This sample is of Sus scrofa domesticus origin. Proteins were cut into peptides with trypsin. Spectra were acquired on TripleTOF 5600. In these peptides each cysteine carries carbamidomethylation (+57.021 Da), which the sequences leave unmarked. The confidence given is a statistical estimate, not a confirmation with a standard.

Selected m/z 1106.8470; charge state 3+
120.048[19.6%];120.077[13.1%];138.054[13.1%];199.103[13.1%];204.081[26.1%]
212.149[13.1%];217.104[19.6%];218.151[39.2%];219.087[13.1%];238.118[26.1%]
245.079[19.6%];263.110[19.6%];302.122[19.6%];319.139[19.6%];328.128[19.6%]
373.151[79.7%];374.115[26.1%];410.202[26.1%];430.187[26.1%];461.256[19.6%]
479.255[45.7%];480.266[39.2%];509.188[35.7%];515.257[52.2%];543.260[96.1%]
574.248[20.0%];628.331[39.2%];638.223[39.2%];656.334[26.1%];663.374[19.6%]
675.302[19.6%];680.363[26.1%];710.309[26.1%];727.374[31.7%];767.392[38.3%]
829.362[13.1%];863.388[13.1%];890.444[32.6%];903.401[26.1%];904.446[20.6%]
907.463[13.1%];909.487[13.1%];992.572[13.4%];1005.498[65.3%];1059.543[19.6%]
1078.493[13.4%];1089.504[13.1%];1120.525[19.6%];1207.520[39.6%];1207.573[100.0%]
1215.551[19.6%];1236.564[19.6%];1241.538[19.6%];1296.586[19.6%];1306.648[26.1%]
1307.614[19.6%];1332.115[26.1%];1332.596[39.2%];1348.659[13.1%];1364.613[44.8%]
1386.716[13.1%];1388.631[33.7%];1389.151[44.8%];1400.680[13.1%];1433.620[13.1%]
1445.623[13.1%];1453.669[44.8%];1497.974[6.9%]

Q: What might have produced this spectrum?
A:
  GPM[+15.9949]AGILAYTEDEVVSTDFVSDTHSSIFDAK (prob. 0.99)

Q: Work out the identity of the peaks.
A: 218.151: y(2), 680.363: y(6), 767.392: y(7), 904.446: y(8), 1005.498: y(9), 1207.573: y(11), 1306.648: y(12), 1453.669: y(13), 1296.586: y(23)(2+), 1332.115: y(24)(2+), 1388.631: y(25)(2+), 302.122: b(3), 373.151: b(4), 543.260: b(6), 656.334: b(7), 727.374: b(8), 890.444: b(9), 1120.525: b(11), 1364.613: b(13), 238.118: b(3)-CH4SO, 509.188: int(YTED)

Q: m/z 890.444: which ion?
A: Peak m/z 890.444 -> b(9): the first 9 residues (GPMAGILAY), charge 1+.